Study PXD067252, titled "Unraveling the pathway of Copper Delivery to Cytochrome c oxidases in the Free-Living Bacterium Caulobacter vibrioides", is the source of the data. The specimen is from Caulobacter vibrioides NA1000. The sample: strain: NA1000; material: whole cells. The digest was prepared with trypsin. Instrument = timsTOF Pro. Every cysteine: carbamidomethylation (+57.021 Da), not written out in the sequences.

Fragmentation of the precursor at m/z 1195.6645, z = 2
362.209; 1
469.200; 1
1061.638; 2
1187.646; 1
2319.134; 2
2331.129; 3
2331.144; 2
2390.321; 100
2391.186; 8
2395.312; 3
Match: TLFLTPANGEWVPAPSPVLRPK
Certainty: 60%
Other possibilities: something unlisted (40%)
Peak identities: y10 = 1061.638, b3 = 362.209, precursor = 2390.321